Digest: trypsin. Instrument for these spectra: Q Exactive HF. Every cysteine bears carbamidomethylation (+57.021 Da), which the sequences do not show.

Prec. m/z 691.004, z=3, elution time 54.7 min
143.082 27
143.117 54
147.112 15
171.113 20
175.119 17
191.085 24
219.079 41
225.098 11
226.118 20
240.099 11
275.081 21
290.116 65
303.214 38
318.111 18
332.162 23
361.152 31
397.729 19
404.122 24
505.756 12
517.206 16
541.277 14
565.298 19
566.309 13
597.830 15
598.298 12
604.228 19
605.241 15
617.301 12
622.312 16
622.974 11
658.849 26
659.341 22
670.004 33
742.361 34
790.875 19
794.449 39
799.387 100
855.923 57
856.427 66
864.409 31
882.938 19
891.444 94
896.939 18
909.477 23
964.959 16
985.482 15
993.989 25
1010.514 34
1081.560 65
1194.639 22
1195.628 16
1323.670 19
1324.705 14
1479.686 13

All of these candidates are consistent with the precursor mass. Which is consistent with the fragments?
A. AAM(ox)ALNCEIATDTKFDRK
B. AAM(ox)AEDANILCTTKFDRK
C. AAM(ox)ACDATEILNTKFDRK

A.

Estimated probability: 99%
Peak identities:
143.082 b2
147.112 y1
191.085 AM(ox)-28 internal
219.079 AM(ox) internal
226.118 b3-64
275.081 NC internal
290.116 b3
303.214 y2
332.162 M(ox)AL internal
361.152 b4
397.729 y6^2+
404.122 NCE internal
517.206 LNCE internal
541.277 y9^2+
565.298 y4
597.830 y10^2+
742.361 y12^2+
790.875 y13-17^2+
794.449 y6
799.387 y13^2+
855.923 y14^2+
856.427 y14^2+ iso1
882.938 y15-17^2+
891.444 y15^2+
909.477 y7
964.959 y16^2+
1010.514 y8
1081.560 y9
1194.639 y10
1323.670 y11